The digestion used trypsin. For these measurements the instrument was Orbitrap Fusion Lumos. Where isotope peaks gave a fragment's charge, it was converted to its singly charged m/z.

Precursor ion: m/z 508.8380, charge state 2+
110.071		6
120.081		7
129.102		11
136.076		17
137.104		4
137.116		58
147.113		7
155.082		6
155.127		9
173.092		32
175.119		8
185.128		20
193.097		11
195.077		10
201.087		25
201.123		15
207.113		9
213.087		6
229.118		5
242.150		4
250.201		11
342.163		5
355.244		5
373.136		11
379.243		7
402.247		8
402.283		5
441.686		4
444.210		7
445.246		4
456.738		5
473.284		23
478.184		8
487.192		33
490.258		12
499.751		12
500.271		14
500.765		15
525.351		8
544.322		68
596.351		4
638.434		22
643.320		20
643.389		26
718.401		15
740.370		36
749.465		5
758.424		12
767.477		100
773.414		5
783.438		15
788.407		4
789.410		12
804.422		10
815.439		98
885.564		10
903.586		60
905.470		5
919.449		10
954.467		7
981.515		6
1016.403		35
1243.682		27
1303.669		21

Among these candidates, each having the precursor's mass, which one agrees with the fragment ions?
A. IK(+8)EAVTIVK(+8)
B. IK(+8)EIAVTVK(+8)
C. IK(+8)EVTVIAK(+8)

Candidate B.

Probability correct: 99%
Peak annotations: {"y1-H2O": 137.116, "y1": 155.127, "b2": 250.201, "y3": 355.244, "b3": 379.243, "y5": 525.351, "y6": 638.434, "y7-H2O": 749.465, "y7": 767.477, "y8": 903.586}